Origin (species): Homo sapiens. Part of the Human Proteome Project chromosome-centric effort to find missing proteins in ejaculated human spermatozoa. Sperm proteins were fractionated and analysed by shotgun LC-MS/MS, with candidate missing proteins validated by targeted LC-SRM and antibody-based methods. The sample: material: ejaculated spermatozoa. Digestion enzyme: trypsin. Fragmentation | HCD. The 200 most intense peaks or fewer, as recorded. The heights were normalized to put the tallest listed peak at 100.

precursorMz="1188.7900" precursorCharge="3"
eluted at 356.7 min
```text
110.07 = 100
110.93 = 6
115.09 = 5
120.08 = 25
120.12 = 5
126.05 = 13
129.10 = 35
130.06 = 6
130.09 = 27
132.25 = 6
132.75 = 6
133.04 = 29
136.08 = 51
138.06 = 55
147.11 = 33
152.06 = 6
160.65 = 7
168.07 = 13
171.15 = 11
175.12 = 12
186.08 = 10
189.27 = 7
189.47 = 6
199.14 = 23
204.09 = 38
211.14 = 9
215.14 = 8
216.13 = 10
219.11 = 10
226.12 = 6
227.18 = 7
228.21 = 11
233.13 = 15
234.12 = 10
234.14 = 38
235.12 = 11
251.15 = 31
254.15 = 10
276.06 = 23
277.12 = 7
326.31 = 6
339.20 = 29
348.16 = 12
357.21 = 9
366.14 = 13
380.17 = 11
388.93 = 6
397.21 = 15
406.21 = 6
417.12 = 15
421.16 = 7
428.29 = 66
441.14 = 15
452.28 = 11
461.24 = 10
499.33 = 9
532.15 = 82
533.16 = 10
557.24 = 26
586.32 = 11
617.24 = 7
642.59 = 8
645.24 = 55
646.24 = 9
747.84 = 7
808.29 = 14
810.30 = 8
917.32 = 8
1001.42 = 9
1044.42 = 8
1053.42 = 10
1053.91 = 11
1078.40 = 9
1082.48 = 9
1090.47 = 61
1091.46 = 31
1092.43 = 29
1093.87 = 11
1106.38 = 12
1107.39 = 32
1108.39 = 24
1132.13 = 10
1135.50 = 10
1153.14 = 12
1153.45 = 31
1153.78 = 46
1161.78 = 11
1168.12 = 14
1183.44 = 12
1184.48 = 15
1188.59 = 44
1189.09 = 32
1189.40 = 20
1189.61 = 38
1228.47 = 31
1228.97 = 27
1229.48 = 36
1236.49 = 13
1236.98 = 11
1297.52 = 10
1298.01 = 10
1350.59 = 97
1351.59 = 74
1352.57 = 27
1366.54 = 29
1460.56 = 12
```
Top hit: C[+57.0215]LC[+57.0215]DLYM[+15.9949]HPYC[+57.0215]C[+57.0215]C[+57.0215]DLHPYPYC[+57.0215]LC[+57.0215]YSK
Confidence in the match: probable, 90%
Close rivals: none close
Chemical formula: C153H218N38O45S8
Protein's organism: Homo sapiens
Residues the ladder does not order: C1-C3, D4-H8, P9-H16, P17-Y18, P19-L22
Interpreted peaks: 110.07 = imm(H); 1350.59 = y10; 1351.59 = y10 iso1; 1090.47 = y8; 136.08 = imm(Y); 234.14 = y2; 1229.48 = y18²⁺ iso2; 129.10 = y1-H2O; 147.11 = y1; 1228.47 = y18²⁺; 133.04 = a1; 1228.97 = y18²⁺ iso1; 130.09 = y1-NH3; 557.24 = y4; 397.21 = y3; 216.13 = y2-H2O; 1044.42 = y23³⁺